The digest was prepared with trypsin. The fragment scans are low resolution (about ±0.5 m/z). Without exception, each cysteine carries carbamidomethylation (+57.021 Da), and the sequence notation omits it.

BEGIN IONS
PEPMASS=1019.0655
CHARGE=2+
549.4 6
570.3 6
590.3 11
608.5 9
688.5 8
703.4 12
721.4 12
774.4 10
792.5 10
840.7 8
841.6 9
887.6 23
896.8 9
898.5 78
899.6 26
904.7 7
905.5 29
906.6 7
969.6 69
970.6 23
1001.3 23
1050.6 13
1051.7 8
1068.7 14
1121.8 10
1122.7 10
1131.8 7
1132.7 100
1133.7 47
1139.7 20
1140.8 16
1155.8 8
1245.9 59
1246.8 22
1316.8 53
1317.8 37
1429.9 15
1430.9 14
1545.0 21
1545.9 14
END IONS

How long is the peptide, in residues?
It has 18 residues.

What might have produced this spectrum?
EVQK[Label:13C(6)15N(2)]DIAIYAPLTGEFVK[Label:13C(6)15N(2)] (0.99)

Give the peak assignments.
590.3 → b_5-H2O
608.5 → b_5
688.5 → y_6
703.4 → b_6-H2O
721.4 → b_6
774.4 → b_7-H2O
792.5 → b_7
887.6 → b_8-H2O
898.5 → y_8
899.6 → y_8 isotope
905.5 → b_8
906.6 → b_8 isotope
969.6 → y_9
970.6 → y_9 isotope
1050.6 → b_9-H2O
1068.7 → b_9
1122.7 → b_10-NH3
1132.7 → y_10
1133.7 → y_10 isotope
1139.7 → b_10
1140.8 → b_10 isotope
1245.9 → y_11
1246.8 → y_11 isotope
1316.8 → y_12
1317.8 → y_12 isotope
1429.9 → y_13
1430.9 → y_13 isotope
1545.0 → y_14
1545.9 → y_14 isotope

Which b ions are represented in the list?
b5, b6, b7, b8, b9 and b10.

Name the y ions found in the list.
y6, y8, y9, y10, y11, y12, y13 and y14.

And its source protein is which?
PTS system glucose-specific EIIA component (crr, Q93P61), residues 11 to 28; number of other genes with the same peptide: 1.